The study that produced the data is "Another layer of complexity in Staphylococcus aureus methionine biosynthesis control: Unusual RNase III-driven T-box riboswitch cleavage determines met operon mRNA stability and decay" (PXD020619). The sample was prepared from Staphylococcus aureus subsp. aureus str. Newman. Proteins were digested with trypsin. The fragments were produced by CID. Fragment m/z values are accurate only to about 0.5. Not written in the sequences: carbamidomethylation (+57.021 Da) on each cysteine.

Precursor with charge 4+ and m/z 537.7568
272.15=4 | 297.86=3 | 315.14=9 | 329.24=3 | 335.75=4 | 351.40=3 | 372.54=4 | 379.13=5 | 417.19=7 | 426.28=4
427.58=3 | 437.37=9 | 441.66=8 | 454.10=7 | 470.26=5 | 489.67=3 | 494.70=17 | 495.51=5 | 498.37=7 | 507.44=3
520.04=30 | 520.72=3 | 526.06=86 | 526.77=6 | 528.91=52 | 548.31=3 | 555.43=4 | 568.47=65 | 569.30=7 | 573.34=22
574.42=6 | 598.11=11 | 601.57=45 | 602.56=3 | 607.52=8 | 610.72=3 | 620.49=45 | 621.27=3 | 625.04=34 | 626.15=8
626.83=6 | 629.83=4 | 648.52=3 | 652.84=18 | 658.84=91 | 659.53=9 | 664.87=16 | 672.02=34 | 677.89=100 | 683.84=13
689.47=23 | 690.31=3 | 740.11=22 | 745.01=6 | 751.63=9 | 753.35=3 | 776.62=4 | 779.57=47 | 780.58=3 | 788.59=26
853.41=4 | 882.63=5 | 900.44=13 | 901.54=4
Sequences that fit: {"VGDGPFPTELFDEDGHHIR(+10)": 0.99}
Modifications: a heavy SILAC label on R19; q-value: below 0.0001; From protein: Adenylosuccinate synthetase (purA, P65884); Precursor neutral mass: 2146.998 Da
What each peak is:
315.14,y5 2+
437.37,y7 2+ +ED
494.70,y8 2+ +D
568.47,y9 2+ +F
625.04,y10 2+ +L
689.47,y11 2+ +E
740.11,y12 2+ +T
788.59,y13 2+ +P
526.06,y13 3+
607.52,y15 3+ +PF
664.87,y17 3+ +DG
683.84,y18 3+ +G
272.15,b3 +VGD
329.24,b4 +G
426.28,b5 +P
573.34,b6 +F
900.44,b9 +PTE
753.35,b8-H2O
574.42,b6 isotope
901.54,b9 isotope